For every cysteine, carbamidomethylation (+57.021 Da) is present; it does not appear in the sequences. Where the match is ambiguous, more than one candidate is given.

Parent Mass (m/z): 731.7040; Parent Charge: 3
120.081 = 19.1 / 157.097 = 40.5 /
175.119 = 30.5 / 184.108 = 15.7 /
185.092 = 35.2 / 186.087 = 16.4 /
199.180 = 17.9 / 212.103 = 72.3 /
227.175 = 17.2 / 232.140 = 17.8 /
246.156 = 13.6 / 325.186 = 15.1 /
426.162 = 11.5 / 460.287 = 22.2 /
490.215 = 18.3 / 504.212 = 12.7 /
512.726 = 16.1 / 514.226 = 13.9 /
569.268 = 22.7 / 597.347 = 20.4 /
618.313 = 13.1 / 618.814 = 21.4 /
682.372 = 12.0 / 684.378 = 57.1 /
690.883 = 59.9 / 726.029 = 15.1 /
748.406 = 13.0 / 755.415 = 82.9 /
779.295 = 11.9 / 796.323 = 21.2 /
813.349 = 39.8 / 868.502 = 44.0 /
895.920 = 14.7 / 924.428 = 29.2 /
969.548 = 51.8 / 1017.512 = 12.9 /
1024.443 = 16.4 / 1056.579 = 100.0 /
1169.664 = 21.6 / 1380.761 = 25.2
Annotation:
* 157.097 = a2+
* 175.119 = y1+
* 184.108 = int(NP-CO)
* 185.092 = b2+
* 186.087 = int(NA)
* 212.103 = int(NP)
* 246.156 = y2+
* 325.186 = int(PNL)
* 426.162 = b5-NH3+
* 460.287 = y4+
* 514.226 = b6+
* 597.347 = y5+
* 682.372 = y13-NH3++
* 684.378 = y6+
* 690.883 = y13++
* 726.029 = parent-NH3+++
* 755.415 = y7+
* 796.323 = b9-NH3+
* 813.349 = b9+
* 868.502 = y8+
* 969.548 = y9+
* 1024.443 = b11+
* 1056.579 = y10+
* 1169.664 = y11+
* 1380.761 = y13+
Assignment: SPSGNANANPNLSTLASHTLAR
P(correct): 98%
Also possible: none found
Modifications: none
Calculated monoisotopic mass: 2192.0934 Da
Bonds covered: 13 of 21
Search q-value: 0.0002
Species: Phaffia rhodozyma

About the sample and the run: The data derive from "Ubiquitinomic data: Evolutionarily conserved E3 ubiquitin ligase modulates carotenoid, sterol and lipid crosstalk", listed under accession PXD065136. Taxon: Phaffia rhodozyma. Sample conditions: strain: CBS 6938; genotype: wild type; material: cells; time: 12 h culture; extract: K-ε-GG ubiquitin remnant peptide enrichment. Enzyme used for proteolysis: trypsin. Instrument and fragmentation method: Q Exactive HF-X, HCD.